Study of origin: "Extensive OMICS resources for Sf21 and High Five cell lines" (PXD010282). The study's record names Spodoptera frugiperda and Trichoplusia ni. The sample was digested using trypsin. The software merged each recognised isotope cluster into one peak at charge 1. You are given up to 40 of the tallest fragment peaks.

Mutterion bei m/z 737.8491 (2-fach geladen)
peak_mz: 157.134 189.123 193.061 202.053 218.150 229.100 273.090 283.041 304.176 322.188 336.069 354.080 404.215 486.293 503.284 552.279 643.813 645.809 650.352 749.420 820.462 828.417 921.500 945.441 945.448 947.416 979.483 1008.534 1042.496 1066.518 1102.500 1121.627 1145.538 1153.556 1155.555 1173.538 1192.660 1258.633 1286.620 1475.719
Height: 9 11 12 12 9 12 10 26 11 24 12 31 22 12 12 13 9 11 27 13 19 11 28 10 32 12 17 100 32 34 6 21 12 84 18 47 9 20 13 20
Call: C[Trioxidation]MALSTAVFVGEAK, probability 0.90
Modified residues: trioxidation on C1; Formula: C62H103N15O22S2; Bond coverage: 10 of 13; Neutral mass: 1473.684 Da
What each peak is: y2+ at 218.150 | b2+ at 283.041 | b3-H2O+ at 336.069 | b3+ at 354.080 | y4+ at 404.215 | y5+ at 503.284 | y6+ at 650.352 | y7+ at 749.420 | y8+ at 820.462 | y9+ at 921.500 | y10+ at 1008.534 | y11+ at 1121.627 | y12+ at 1192.660